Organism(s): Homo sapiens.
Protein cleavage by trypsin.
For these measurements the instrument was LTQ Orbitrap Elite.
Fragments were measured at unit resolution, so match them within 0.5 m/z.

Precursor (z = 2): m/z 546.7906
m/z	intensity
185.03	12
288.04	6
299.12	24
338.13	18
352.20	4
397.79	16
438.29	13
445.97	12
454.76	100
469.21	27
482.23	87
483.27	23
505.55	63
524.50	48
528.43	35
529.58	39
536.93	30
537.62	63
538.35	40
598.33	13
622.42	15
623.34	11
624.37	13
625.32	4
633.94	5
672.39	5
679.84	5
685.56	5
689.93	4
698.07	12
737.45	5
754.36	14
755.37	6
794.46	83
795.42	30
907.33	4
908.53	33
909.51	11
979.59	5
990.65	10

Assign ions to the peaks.
469.21 [y5], 598.33 [y6 +E], 794.46 [y8 +PV], 397.79 [y8++], 908.53 [y9 +N], 454.76 [y9++], 979.59 [y10 +A], 185.03 [b2 +IA], 299.12 [b3 +N], 624.37 [b6 +PVE], 445.97 [y9-H2O++], 537.62 [parent-H2O++], 625.32 [b6 isotope], 795.42 [y8 isotope], 909.51 [y9 isotope]

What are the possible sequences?
IANPVEGSSGR(+6)
Confidence: very strong, 99%

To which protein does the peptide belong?
Poly(rC)-binding protein 1 (PCBP1, Q15365), residues 315 to 325.

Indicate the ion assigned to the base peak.
m/z 454.76 represents y9++, namely the last 9 residues (NPVEGSSGR), charge 2+.

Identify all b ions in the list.
b2, b3 and b6.